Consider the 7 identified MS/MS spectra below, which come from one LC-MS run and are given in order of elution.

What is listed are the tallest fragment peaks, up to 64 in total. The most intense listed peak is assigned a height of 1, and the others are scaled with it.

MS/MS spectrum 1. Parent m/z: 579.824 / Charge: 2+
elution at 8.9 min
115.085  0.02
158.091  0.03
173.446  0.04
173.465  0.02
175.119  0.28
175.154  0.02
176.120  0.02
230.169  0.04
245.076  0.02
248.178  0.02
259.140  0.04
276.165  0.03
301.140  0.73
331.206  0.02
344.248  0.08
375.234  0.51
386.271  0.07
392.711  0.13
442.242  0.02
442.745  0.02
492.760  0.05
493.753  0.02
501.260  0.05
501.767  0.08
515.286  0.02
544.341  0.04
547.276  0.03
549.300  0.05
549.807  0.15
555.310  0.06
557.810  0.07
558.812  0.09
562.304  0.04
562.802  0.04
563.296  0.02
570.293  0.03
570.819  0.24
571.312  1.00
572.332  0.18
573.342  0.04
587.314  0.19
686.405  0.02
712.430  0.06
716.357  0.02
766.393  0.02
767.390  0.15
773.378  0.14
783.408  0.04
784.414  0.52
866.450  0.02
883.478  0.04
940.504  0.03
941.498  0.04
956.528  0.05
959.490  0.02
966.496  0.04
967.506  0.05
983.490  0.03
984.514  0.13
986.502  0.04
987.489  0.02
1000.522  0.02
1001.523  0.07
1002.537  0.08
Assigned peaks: [(175.119, "y1+ +R"), (276.165, "y2+ +T"), (375.234, "y3+ +V"), (587.314, "y5+ +PD"), (716.357, "y6+ +E"), (773.378, "y7+ +G"), (386.271, "b1+ +[+229.1629]-R"), (572.332, "b3+ +GE"), (784.414, "b5+ +PD"), (392.711, "b5++"), (883.478, "b6+ +V"), (442.242, "b6++"), (158.091, "y1-NH3+"), (259.140, "y2-NH3+"), (570.293, "y5-NH3+"), (555.310, "b3-NH3+"), (767.390, "b5-NH3+"), (866.450, "b6-NH3+"), (967.506, "b7-NH3+"), (544.341, "a3+"), (570.819, "precursor-H2O++"), (571.312, "precursor-NH3++"), (230.169, "intact tag"), (442.745, "b6++ 13C")]
Peptide: [+229.1629]-RGEPDVTR
Posterior probability: 99%
Calculated monoisotopic mass: 1157.6356 Da

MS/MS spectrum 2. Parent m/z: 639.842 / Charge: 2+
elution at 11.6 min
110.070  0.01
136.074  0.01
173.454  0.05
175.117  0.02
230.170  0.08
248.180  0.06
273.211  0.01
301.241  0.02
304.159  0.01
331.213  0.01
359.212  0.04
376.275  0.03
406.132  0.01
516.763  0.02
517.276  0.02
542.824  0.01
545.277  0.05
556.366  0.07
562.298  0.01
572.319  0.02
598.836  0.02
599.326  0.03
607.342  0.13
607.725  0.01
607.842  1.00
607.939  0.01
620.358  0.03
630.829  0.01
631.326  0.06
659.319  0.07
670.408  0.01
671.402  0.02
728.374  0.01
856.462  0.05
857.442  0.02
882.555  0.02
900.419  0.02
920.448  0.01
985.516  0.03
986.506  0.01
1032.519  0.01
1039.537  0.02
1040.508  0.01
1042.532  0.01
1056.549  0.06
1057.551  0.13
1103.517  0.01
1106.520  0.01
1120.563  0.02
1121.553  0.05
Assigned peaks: [(376.275, "y1+ +K[+229.1629]"), (620.358, "y3+ +PM[+15.9949]"), (359.212, "b1+ +[+229.1629]-E"), (545.277, "b3+ +GE"), (659.319, "b4+ +N"), (556.366, "y3-CH4SO+"), (670.408, "y4-CH4SO+"), (517.276, "a3+"), (607.842, "precursor-CH4SO++"), (631.326, "precursor-NH3++"), (230.170, "intact tag")]
Peptide: [+229.1629]-EGENPM[+15.9949]K[+229.1629]
Posterior probability: 90%
Calculated monoisotopic mass: 1277.6691 Da

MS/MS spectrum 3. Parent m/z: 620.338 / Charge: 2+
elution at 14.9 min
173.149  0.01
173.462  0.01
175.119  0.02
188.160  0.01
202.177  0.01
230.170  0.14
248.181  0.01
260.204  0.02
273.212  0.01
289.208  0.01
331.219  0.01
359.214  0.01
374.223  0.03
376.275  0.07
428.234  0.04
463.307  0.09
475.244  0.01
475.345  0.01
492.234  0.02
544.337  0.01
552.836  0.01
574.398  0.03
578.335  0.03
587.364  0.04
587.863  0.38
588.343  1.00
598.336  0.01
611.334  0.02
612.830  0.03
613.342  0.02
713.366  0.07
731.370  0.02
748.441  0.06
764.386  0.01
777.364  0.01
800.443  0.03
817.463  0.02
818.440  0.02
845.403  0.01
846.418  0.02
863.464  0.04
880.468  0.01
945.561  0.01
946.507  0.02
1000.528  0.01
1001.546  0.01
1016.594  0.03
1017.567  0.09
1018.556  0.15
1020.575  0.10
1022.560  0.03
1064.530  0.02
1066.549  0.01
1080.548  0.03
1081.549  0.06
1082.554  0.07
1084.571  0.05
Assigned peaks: [(376.275, "y1+ +K[+229.1629]"), (463.307, "y2+ +S"), (578.335, "y3+ +D"), (748.441, "y5+ +GI"), (863.464, "y6+ +D"), (492.234, "b2+ +[+229.1629]-M[+15.9949]D"), (777.364, "b5+ +GID"), (428.234, "b2-CH4SO+"), (598.336, "b4-CH4SO+"), (713.366, "b5-CH4SO+"), (611.334, "precursor-H2O++"), (230.170, "intact tag")]
Peptide: [+229.1629]-M[+15.9949]DGIDSK[+229.1629]
Posterior probability: 90%
Calculated monoisotopic mass: 1238.6582 Da

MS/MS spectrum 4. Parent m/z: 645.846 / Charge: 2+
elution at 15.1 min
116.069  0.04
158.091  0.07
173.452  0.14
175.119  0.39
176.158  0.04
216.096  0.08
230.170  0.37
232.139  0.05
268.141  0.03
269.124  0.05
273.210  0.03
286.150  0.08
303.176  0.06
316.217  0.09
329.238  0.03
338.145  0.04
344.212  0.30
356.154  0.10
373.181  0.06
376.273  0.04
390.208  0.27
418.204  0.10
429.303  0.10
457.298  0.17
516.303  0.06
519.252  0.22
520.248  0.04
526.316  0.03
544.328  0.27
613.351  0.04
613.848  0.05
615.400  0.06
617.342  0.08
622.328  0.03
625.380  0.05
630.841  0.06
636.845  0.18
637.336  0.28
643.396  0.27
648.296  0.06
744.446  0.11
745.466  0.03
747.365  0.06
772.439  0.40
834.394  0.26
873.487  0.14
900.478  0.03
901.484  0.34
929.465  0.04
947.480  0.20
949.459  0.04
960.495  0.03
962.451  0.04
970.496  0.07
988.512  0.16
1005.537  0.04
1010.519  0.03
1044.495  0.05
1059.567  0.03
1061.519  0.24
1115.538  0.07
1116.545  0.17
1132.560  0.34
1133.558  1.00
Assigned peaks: [(175.119, "y1+ +R"), (303.176, "y2+ +Q"), (390.208, "y3+ +S"), (519.252, "y4+ +E"), (648.296, "y5+ +E"), (747.365, "y6+ +V"), (834.394, "y7+ +S"), (947.480, "y8+ +L"), (344.212, "b1+ +[+229.1629]-N"), (457.298, "b2+ +L"), (544.328, "b3+ +S"), (643.396, "b4+ +V"), (772.439, "b5+ +E"), (901.484, "b6+ +E"), (988.512, "b7+ +S"), (158.091, "y1-NH3+"), (286.150, "y2-NH3+"), (373.181, "y3-NH3+"), (929.465, "y8-H2O+"), (526.316, "b3-H2O+"), (625.380, "b4-H2O+"), (970.496, "b7-H2O+"), (316.217, "a1+"), (429.303, "a2+"), (615.400, "a4+"), (744.446, "a5+"), (873.487, "a6+"), (636.845, "precursor-H2O++"), (637.336, "precursor-NH3++"), (216.096, "SQ internal"), (230.170, "intact tag")]
Peptide: [+229.1629]-NLSVEESQR
Posterior probability: 99%
Calculated monoisotopic mass: 1289.6778 Da

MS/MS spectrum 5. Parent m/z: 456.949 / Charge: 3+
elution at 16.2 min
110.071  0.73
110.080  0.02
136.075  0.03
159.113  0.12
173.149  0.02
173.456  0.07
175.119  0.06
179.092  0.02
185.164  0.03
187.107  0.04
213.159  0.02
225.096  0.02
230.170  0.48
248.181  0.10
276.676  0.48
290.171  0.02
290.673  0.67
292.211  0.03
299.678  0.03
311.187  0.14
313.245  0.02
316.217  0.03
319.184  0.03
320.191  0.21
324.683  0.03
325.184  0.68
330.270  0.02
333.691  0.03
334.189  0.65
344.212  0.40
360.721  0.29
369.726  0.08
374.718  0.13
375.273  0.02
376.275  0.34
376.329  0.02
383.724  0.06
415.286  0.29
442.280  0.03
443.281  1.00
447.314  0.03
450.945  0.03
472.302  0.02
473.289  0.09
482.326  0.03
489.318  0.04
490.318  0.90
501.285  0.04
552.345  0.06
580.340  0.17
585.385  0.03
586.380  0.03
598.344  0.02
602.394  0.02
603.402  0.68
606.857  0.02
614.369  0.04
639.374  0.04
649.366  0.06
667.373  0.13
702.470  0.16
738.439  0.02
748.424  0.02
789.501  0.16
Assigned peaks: [(376.275, "y1+ +K[+229.1629]"), (490.318, "y2+ +N"), (603.402, "y3+ +I"), (702.470, "y4+ +V"), (789.501, "y5+ +S"), (344.212, "b1+ +[+229.1629]-N"), (443.281, "b2+ +V"), (580.340, "b3+ +H"), (290.673, "b3++"), (667.373, "b4+ +S"), (334.189, "b4++"), (383.724, "b5++ +V"), (473.289, "y2-NH3+"), (586.380, "y3-NH3+"), (649.366, "b4-H2O+"), (325.184, "b4-H2O++"), (748.424, "b5-H2O+"), (374.718, "b5-H2O++"), (316.217, "a1+"), (415.286, "a2+"), (552.345, "a3+"), (639.374, "a4+"), (450.945, "precursor-H2O+++"), (159.113, "SV-CO internal"), (185.164, "VI-CO internal"), (187.107, "SV internal"), (213.159, "VI internal"), (225.096, "HS internal"), (110.071, "H immonium"), (230.170, "intact tag")]
Peptide: [+229.1629]-NVHSVINK[+229.1629]
Posterior probability: 99%
Calculated monoisotopic mass: 1367.8291 Da

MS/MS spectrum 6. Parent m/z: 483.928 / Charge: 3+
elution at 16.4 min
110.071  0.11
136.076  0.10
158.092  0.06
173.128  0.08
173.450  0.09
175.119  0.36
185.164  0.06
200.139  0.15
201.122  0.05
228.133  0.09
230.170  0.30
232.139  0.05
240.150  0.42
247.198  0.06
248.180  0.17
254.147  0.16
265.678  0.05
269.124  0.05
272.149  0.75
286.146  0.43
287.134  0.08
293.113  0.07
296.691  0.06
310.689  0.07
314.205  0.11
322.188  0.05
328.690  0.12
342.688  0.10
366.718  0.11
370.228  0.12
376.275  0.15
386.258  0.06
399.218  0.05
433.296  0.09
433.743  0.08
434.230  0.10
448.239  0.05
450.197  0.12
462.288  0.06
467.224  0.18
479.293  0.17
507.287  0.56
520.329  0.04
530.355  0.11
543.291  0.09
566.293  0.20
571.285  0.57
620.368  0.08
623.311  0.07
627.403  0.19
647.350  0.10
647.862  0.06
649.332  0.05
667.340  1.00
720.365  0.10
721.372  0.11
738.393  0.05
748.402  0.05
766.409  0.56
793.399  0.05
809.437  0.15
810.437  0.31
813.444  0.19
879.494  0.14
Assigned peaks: [(175.119, "y1+ +R"), (467.224, "y3+ +YE"), (566.293, "y4+ +V"), (667.340, "y5+ +T"), (766.409, "y6+ +V"), (879.494, "y7+ +L"), (434.230, "b2+ +[+229.1629]-M[+15.9949]G"), (571.285, "b3+ +H"), (286.146, "b3++"), (342.688, "b4++ +L"), (158.092, "y1-NH3+"), (287.134, "y2-NH3+"), (450.197, "y3-NH3+"), (649.332, "y5-H2O+"), (748.402, "y6-H2O+"), (370.228, "b2-CH4SO+"), (507.287, "b3-CH4SO+"), (620.368, "b4-CH4SO+"), (433.743, "b6-H2O++"), (543.291, "a3+"), (173.128, "VT-CO internal"), (201.122, "VT internal"), (293.113, "YE internal"), (314.205, "LVT internal"), (110.071, "H immonium"), (136.076, "Y immonium"), (230.170, "intact tag")]
Peptide: [+229.1629]-M[+15.9949]GHLVTVYER
Posterior probability: 99%
Calculated monoisotopic mass: 1448.7649 Da

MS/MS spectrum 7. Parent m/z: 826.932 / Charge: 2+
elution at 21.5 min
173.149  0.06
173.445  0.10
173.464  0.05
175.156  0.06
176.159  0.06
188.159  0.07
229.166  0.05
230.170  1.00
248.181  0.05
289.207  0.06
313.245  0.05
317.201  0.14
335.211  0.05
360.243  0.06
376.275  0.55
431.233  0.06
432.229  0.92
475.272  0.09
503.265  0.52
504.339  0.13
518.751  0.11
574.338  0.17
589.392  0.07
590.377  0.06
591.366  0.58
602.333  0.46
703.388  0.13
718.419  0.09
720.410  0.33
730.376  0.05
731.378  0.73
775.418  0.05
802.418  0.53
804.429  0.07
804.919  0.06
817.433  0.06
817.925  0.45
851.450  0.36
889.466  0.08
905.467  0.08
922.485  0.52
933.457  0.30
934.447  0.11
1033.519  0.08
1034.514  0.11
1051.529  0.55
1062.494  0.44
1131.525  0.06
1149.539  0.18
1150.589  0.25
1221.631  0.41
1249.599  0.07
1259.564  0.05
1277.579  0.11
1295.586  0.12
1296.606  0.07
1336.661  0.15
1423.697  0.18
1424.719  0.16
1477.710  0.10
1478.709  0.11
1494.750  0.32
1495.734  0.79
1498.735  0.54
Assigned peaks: [(376.275, "y1+ +K[+229.1629]"), (504.339, "y2+ +Q"), (591.366, "y3+ +S"), (720.410, "y4+ +E"), (851.450, "y5+ +M"), (922.485, "y6+ +A"), (1051.529, "y7+ +E"), (1150.589, "y8+ +V"), (1221.631, "y9+ +A"), (1336.661, "y10+ +D"), (317.201, "b1+ +[+229.1629]-S"), (432.229, "b2+ +D"), (503.265, "b3+ +A"), (602.333, "b4+ +V"), (731.378, "b5+ +E"), (802.418, "b6+ +A"), (933.457, "b7+ +M"), (1062.494, "b8+ +E"), (1149.539, "b9+ +S"), (1277.579, "b10+ +Q"), (574.338, "y3-NH3+"), (703.388, "y4-NH3+"), (905.467, "y6-NH3+"), (1033.519, "y7-H2O+"), (1034.514, "y7-NH3+"), (1131.525, "b9-H2O+"), (1259.564, "b10-H2O+"), (289.207, "a1+"), (475.272, "a3+"), (1249.599, "a10+"), (817.925, "precursor-H2O++"), (230.170, "intact tag")]
Peptide: [+229.1629]-SDAVEAMESQK[+229.1629]
Posterior probability: 99%
Calculated monoisotopic mass: 1651.8493 Da

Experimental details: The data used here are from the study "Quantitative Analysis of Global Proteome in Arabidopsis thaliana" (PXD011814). Derived from Arabidopsis thaliana. Sample conditions: material: seedling. Enzyme: trypsin. Spectra were recorded on Q Exactive using HCD fragmentation.